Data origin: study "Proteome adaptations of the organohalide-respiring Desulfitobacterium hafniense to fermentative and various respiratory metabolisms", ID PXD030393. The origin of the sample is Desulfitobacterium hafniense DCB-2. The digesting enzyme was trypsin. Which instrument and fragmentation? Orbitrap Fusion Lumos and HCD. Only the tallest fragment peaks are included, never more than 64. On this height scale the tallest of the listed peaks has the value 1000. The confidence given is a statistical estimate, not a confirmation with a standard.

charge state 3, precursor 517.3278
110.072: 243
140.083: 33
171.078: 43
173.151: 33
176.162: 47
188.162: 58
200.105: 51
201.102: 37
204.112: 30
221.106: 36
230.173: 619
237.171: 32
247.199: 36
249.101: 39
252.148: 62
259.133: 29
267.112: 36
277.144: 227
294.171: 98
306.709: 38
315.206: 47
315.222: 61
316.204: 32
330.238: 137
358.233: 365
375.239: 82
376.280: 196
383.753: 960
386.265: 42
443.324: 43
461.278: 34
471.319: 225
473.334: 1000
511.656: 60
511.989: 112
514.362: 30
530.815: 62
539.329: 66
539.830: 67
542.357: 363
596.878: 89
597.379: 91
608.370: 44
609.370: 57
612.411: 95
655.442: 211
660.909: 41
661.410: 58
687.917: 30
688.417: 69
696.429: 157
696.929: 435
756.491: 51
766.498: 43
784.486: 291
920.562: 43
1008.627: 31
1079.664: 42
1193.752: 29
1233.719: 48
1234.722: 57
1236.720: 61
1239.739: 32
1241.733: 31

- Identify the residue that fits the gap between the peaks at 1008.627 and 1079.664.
  gap=71.037; residue=alanine (A); residue mass=71.037

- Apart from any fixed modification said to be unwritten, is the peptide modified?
  Yes, report a TMT 6/10/11-plex tag on the N-terminus and a TMT 6/10/11-plex tag on K9.

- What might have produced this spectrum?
  [TMT6plex]-QLALEHRPK[TMT6plex]
Certainty: 99%

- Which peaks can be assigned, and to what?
  376.28 is y1, 473.33 is y2, 237.17 is y2 2+, 315.22 is y3 2+, 766.50 is y4, 383.75 is y4 2+, 1008.63 is y6, 1079.66 is y7, 596.88 is y8 2+, 358.23 is b1, 471.32 is b2, 542.36 is b3, 655.44 is b4, 784.49 is b5, 461.28 is b6 2+, 539.33 is b7 2+, 612.41 is y3-NH3, 306.71 is y3-NH3 2+, 375.24 is y4-NH3 2+, 530.82 is b7-NH3 2+, 330.24 is a1, 443.32 is a2, 514.36 is a3, 756.49 is a5, 511.66 is p-NH3 3+, 249.10 is internal EH-H2O, 267.11 is internal EH, 294.17 is internal HR, 110.07 is imm(H), 230.17 is whole tag, 539.83 is b7 2+ M+1, 597.38 is y8 2+ M+1

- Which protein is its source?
  Serine hydroxymethyltransferase (glyA, B8FZ69), residues 161 to 169.

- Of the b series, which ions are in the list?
  b1, b2, b3, b4, b5, b6 and b7.